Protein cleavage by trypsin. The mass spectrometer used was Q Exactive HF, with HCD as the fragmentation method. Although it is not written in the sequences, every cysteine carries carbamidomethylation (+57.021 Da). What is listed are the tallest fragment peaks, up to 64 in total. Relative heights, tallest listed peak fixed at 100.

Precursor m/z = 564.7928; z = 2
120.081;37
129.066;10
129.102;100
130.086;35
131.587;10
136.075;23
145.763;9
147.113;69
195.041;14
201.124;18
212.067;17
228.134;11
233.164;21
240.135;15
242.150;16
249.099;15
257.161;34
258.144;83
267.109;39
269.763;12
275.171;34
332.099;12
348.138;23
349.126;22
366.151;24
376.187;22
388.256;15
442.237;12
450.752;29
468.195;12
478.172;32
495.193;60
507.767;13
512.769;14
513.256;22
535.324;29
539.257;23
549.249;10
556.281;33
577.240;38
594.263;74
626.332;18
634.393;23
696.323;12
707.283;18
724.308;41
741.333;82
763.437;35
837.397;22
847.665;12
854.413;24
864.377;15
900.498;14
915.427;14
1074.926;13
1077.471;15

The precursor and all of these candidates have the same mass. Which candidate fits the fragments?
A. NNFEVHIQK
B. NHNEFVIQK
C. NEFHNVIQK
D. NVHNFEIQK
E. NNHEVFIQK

Chosen: E (NNHEVFIQK). Tally of matched b and y ions: 8 for A, 10 for B, 6 for C, 6 for D and 14 for E.

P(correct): 99%
Assigned peaks:
120.081 → imm. F
129.102 → y1-H2O
130.086 → y1-NH3
147.113 → y1
212.067 → b2-NH3
242.150 → internal IQ
249.099 → internal HE-H2O
257.161 → y2-H2O
258.144 → y2-NH3
267.109 → internal HE
275.171 → y2
348.138 → b3-H2O
349.126 → b3-NH3
366.151 → b3
376.187 → internal EVF
388.256 → y3
442.237 → y7-NH3++
450.752 → y7++
478.172 → b4-NH3
495.193 → b4
507.767 → y8++
535.324 → y4
556.281 → parent-NH3++
577.240 → b5-NH3
594.263 → b5
634.393 → y5
724.308 → b6-NH3
741.333 → b6
763.437 → y6
837.397 → b7-NH3
854.413 → b7
900.498 → y7